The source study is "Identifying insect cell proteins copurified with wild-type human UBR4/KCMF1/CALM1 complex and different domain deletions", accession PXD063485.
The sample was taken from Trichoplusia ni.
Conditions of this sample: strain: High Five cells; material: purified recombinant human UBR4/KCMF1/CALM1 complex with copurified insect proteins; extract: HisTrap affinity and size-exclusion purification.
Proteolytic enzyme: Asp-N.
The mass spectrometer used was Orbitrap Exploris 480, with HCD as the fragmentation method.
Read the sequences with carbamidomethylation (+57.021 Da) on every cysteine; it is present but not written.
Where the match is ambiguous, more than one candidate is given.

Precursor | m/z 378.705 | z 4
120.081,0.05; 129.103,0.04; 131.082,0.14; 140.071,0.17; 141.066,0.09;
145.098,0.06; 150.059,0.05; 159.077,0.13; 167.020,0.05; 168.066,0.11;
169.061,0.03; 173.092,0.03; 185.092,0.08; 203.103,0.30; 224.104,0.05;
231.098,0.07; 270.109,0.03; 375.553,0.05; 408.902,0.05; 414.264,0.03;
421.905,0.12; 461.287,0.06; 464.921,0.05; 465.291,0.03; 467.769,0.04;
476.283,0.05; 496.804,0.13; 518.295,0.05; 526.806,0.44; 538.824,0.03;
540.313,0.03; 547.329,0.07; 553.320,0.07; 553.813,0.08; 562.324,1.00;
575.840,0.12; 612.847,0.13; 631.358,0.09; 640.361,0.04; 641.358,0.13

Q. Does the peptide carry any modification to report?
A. No, nothing to report.

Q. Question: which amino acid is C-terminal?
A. M, methionine.

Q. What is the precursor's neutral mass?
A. 1510.791 Da, from (m/z − 1.00728) × 4.

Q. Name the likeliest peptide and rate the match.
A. TEGTATIRTRKFM, 0.99

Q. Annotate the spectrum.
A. 120.081: imm F, 131.082: internal-GT-CO, 141.066: internal-GT-H2O, 145.098: internal-TA-CO, 150.059: y1, 159.077: internal-GT, 173.092: internal-TA, 203.103: a2, 231.098: b2, 270.109: b3-H2O, 408.902: y10+++, 467.769: y7-NH3++, 476.283: y7++, 518.295: y8-NH3++, 526.806: y8++, 553.320: y9-H2O++, 553.813: y9-NH3++, 562.324: y9++, 612.847: y10++, 641.358: y11++

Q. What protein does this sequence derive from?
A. 40S ribosomal protein S24 (LOC113494829, A0A7E5VLP1), residues 2 to 14.